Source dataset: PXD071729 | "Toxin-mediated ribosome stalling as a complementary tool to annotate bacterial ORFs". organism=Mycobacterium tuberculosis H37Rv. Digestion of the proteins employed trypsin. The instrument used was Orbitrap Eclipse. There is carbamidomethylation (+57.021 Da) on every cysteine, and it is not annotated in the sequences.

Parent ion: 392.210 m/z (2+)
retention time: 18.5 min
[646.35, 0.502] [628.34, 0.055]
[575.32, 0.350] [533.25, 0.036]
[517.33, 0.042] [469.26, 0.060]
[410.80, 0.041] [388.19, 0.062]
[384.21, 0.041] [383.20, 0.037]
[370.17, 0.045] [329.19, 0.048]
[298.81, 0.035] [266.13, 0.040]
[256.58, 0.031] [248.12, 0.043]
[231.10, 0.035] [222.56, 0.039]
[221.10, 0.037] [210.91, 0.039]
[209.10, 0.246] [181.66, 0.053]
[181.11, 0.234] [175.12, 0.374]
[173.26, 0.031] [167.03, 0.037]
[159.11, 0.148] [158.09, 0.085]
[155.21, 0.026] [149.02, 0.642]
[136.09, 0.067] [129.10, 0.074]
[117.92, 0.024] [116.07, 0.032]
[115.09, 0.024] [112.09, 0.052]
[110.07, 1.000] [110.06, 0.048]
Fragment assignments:
| m/z | ion |
|---|---|
| 110.07 | Imm-H |
| 112.09 | Imm-R-17 |
| 158.09 | y1-17 |
| 175.12 | y1 |
| 181.11 | a2 |
| 209.10 | b2 |
| 231.10 | TE internal |
| 248.12 | b3-18 |
| 266.13 | b3 |
| 383.20 | precursor-18^2+ |
| 388.19 | y3-17 |
| 575.32 | y5 |
| 628.34 | y6-18 |
| 646.35 | y6 |
Matches:
#1 HAGLTER - high, 90%
PTMs: none
Calculated mass: 782.4035 Da
Matched intensity: 65%
Cleavages seen: 4 of 6
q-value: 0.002
Source protein: Conserved protein (Rv0825c, O53836)
Organism: Mycobacterium tuberculosis
Precursor neutral mass: 782.405 Da